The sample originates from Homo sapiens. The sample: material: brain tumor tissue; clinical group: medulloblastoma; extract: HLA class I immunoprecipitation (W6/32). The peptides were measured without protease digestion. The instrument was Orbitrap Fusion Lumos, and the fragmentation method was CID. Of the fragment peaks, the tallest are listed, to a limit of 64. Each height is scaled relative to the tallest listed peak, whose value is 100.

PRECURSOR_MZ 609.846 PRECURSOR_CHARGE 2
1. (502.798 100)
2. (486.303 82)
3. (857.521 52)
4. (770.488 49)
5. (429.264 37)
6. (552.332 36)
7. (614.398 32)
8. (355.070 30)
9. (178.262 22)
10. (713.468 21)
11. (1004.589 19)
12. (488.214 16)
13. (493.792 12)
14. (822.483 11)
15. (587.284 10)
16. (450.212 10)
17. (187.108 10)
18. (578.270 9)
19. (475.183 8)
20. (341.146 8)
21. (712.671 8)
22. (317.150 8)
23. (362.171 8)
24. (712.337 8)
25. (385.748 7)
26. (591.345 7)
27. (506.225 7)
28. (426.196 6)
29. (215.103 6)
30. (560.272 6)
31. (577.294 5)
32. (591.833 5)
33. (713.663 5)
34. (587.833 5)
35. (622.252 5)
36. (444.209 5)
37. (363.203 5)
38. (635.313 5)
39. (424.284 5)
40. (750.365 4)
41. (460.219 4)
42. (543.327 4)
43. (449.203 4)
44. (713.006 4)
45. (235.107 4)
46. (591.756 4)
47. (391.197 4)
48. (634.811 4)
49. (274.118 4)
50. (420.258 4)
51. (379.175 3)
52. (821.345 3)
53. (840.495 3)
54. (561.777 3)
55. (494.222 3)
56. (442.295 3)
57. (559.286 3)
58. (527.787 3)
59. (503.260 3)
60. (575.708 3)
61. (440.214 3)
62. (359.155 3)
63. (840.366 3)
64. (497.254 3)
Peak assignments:
ion	m/z
a2	187.108
b2	215.103
internal-FS	235.107
b3	362.171
y7++	385.748
internal-VFSG	391.197
y8-H2O++	420.258
y8++	429.264
b4	449.203
y4	486.303
b5-H2O	488.214
y9-H2O++	493.792
y9++	502.798
b5	506.225
y10-H2O++	543.327
y10++	552.332
b6-H2O	587.284
y5	614.398
y6	713.468
y7	770.488
y8-NH3	840.495
y8	857.521
y9	1004.589
Rank 1: DVFSGVKPLTR - 99%
Mods: none | Elemental formula: C55H91N15O16 | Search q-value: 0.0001 | Protein match: WASH complex subunit 5 (WASHC5, Q12768) | Species: Homo sapiens | Stretches of unproven order: P8-R11